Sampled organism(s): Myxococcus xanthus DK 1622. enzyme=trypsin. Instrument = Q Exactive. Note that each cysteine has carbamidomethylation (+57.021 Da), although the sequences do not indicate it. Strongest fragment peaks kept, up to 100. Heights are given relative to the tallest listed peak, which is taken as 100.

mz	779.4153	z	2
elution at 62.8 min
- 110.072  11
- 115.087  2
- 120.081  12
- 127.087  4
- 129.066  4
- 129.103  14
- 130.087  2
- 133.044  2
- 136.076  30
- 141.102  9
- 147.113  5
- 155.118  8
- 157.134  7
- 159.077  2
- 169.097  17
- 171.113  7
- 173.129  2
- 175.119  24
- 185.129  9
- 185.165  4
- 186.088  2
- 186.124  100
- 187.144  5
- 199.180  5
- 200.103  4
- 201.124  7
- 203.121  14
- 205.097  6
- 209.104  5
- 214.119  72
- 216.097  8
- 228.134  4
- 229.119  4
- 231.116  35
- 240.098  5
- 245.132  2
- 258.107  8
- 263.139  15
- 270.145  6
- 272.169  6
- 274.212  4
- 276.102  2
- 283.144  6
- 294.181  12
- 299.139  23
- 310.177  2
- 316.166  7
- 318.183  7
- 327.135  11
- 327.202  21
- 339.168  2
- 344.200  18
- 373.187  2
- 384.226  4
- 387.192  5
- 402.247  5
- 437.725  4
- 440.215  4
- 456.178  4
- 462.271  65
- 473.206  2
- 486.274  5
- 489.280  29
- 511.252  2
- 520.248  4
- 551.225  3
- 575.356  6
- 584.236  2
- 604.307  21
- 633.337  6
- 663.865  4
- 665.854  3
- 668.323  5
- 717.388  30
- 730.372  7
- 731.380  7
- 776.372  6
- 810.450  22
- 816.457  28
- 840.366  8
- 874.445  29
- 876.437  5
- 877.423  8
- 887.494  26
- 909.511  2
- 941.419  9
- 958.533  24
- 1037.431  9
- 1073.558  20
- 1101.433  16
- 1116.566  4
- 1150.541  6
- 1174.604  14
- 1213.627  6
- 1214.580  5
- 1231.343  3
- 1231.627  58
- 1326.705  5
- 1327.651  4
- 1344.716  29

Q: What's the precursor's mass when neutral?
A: Take the m/z, subtract 1.00728, multiply what remains by 2, and you get 1556.816 Da.

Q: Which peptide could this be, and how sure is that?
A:
  NVLGTDAAVLN[Deamidated]SGGIR (99%)

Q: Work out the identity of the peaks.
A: 159.08 -> int(GT) | 171.11 -> int(LG) | 175.12 -> y1 | 186.12 -> a2 | 201.12 -> int(LN[Deamidated]-CO) | 214.12 -> b2 | 228.13 -> int(GGI) | 229.12 -> int(LN[Deamidated]) | 258.11 -> int(DAA) | 310.18 -> b3-NH3 | 327.20 -> b3 | 384.23 -> b4 | 402.25 -> y4 | 489.28 -> y5 | 604.31 -> y6 | 717.39 -> y7 | 816.46 -> y8 | 887.49 -> y9 | 958.53 -> y10 | 1073.56 -> y11 | 1174.60 -> y12 | 1231.63 -> y13 | 1326.71 -> y14-H2O | 1344.72 -> y14

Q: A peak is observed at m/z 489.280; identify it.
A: It is y5 at m/z 489.280: the last 5 residues (SGGIR), charge 1+.